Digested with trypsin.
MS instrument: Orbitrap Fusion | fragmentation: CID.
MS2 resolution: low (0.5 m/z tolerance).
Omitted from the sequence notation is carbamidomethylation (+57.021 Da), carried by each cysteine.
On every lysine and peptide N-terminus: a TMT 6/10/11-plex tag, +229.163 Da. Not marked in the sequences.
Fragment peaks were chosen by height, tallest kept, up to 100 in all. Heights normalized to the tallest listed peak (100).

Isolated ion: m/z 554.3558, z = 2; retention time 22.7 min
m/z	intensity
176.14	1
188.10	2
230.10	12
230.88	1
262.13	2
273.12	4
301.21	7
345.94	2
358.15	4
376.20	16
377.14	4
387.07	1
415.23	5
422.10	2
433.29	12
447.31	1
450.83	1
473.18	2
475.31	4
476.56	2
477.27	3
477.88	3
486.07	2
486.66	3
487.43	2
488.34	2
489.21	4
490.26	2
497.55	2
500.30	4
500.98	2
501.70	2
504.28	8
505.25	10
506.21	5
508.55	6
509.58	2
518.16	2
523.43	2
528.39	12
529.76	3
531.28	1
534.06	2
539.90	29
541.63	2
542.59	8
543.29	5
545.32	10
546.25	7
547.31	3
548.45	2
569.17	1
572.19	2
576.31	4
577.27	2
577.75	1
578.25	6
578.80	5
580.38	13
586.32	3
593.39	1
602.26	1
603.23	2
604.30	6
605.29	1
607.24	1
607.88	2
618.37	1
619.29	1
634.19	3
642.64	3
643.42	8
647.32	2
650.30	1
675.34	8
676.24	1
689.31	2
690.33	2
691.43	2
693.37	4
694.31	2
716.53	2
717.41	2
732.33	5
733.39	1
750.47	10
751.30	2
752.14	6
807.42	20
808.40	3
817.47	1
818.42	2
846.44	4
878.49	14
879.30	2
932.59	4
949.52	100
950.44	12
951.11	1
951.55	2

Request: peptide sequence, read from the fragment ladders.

Precursor m/z 554.3558, charge 2+, neutral mass 1106.697 Da.

y ladder from the C-terminus, baseline water + proton = 19.018:
y1 376.20: +357.18 = K(+229.16)
y2 433.29: +57.09 = G
y3 580.38: +147.09 = F
y4 693.37: +112.99 = L/I
y5 750.47: +57.10 = G
y6 807.42: +56.95 = G
Step from the last y ion to MH+: 300.28 = A with the terminal +229.16

b-ion ladder, read starting at the N-terminus, from a single proton (1.007):
b1 301.21: +300.20 = A with the terminal +229.16
b2 358.15: +56.94 = G
b4 528.39: +170.24 = perhaps A + V, or G + L/I (order unknown)
b5 675.34: +146.95 = F
b6 732.33: +56.99 = G
The last b ion falls 357.36 short of MH+ minus water, which corresponds to K(+229.16)

The matching sequence is AGGLFGK, which has a calculated mass of 1106.685 Da. The mass differences alone cannot distinguish L from I.

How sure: 99%
Assigned peaks: {"376.20": "y1 +K", "433.29": "y2 +G", "580.38": "y3 +F", "693.37": "y4 +L", "750.47": "y5 +G", "807.42": "y6 +G", "301.21": "b1 +A", "358.15": "b2 +G", "528.39": "b4 +GL", "675.34": "b5 +F", "732.33": "b6 +G", "273.12": "a1", "500.30": "a4", "545.32": "precursor-H2O²⁺", "377.14": "y1 M+1", "676.24": "b5 M+1", "694.31": "y4 M+1", "751.30": "y5 M+1", "808.40": "y6 M+1"}